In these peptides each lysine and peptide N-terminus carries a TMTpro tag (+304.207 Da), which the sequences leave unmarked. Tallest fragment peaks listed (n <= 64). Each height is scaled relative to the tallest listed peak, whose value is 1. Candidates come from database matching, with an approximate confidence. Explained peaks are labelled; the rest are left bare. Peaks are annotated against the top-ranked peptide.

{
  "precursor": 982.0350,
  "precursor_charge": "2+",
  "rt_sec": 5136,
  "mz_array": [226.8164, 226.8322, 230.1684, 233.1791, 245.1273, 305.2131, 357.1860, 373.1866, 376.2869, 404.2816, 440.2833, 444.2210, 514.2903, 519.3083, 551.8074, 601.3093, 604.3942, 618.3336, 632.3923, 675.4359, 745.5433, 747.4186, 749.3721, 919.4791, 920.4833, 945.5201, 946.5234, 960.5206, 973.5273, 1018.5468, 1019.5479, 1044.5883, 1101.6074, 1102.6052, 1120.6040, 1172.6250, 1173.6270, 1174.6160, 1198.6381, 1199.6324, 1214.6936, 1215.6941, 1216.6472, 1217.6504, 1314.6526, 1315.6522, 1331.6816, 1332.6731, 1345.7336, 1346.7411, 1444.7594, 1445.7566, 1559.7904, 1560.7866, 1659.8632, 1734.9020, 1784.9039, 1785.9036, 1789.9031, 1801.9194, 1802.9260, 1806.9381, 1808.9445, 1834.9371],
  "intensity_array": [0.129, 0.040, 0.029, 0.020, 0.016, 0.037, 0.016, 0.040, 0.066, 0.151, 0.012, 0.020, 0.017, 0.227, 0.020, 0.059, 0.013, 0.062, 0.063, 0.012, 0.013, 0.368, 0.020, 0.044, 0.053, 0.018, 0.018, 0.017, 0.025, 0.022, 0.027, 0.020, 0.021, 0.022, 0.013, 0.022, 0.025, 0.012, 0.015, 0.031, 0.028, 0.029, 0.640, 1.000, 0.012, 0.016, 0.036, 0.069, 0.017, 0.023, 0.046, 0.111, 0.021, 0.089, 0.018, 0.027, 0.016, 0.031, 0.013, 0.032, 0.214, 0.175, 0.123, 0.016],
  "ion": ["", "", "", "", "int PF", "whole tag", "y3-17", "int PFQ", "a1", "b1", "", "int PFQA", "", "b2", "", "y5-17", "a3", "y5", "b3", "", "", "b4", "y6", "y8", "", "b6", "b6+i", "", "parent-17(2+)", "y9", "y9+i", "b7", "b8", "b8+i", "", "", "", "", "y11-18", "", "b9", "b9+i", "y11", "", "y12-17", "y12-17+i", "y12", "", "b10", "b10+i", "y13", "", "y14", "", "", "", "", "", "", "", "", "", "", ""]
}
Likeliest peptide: VDIDPTVGLMPFQAR
Posterior probability: 0.99
Mods: only the fixed ones; Calculated mass: 1962.0569 Da; Precursor mass error: -0.8 ppm; Share of listed intensity explained: 48%; Species: Bdellovibrio bacteriovorus

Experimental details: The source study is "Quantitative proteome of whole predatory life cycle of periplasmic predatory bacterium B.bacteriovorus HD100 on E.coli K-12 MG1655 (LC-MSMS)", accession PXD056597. This one is from Bdellovibrio bacteriovorus HD100. The sample: strain: HD100 and K-12 MG1655; material: cell pellet; genotype: wild type; medium: Ca/HEPES buffer. Digestion of the proteins employed trypsin. Instrument | Orbitrap Fusion Lumos.